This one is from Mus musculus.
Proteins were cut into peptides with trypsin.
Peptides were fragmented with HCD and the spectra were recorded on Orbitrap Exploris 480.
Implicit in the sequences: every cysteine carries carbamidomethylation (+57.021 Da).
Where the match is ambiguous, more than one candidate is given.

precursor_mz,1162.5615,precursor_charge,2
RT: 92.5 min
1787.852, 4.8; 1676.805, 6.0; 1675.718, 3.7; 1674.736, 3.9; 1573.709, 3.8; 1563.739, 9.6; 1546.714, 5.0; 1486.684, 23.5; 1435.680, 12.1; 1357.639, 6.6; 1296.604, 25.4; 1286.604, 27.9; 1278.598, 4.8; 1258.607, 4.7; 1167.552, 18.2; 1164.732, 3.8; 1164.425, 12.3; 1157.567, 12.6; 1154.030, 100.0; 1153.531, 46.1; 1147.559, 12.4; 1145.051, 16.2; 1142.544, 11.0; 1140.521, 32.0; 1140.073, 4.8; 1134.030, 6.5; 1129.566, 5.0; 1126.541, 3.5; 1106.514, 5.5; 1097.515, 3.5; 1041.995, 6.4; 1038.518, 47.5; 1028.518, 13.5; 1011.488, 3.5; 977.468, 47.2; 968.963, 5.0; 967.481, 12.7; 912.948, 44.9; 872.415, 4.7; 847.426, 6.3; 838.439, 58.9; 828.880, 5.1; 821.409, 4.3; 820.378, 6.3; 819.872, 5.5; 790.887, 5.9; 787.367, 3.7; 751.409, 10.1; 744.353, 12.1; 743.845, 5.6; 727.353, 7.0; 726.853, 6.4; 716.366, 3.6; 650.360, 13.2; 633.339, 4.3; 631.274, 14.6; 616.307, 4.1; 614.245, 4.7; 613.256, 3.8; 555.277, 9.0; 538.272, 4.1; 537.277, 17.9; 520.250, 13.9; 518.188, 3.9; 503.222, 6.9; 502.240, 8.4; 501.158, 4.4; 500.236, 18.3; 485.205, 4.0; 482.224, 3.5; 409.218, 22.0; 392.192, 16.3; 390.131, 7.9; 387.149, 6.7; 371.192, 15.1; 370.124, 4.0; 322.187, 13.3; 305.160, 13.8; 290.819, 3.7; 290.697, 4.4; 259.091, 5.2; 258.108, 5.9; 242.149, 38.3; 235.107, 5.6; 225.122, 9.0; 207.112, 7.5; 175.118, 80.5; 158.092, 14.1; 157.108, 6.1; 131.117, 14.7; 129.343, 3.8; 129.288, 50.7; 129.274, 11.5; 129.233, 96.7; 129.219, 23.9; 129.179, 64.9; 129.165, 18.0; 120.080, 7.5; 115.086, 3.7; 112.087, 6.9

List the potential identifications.
LQEEMLQREEAESTLQSFR - 0.99

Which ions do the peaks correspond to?
112.087 is immonium R-NH3, 120.080 is immonium F, 157.108 is y1-H2O, 158.092 is y1-NH3, 175.118 is y1, 207.112 is internal SF-CO, 225.122 is b2-NH3, 235.107 is internal SF, 242.149 is b2, 258.108 is internal QE, 259.091 is internal EE, 305.160 is y2-NH3, 322.187 is y2, 371.192 is b3, 387.149 is internal QEE, 390.131 is internal EEM, 392.192 is y3-NH3, 409.218 is y3, 482.224 is b4-H2O, 500.236 is b4, 518.188 is internal QEEM, 520.250 is y4-NH3, 537.277 is y4, 614.245 is b5-NH3, 631.274 is b5, 633.339 is y5-NH3, 650.360 is y5, 716.366 is a6, 726.853 is y12++, 727.353 is y12++ 13C, 743.845 is b12++, 744.353 is b6, 751.409 is y6, 787.367 is b13++, 790.887 is y13++, 821.409 is y7-NH3, 828.880 is b14-H2O++, 838.439 is y7, 847.426 is y14++, 872.415 is b7, 912.948 is y15++, 967.481 is y8, 968.963 is y16-NH3++, 977.468 is y16++, 1011.488 is b8-NH3, 1028.518 is b8, 1038.518 is y9, 1041.995 is y17++, 1097.515 is y18-NH3++, 1129.566 is a9, 1157.567 is b9, 1167.552 is y10, 1258.607 is a10, 1278.598 is y11-H2O, 1286.604 is b10, 1296.604 is y11, 1357.639 is b11, 1435.680 is y12-NH3, 1486.684 is b12, 1563.739 is y13-NH3, 1573.709 is b13, 1787.852 is b15

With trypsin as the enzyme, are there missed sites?
1, namely after R8.

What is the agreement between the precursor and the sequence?
The deviation from the calculated m/z of 1162.5630 is -1.3 ppm.

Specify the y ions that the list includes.
y1, y2, y3, y4, y5, y6, y7, y8, y9, y10, y11, y12, y13, y14, y15, y16 and y17.

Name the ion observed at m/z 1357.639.
The identity of the m/z 1357.639 peak is b11: the first 11 residues (LQEEMLQREEA), charge 1+.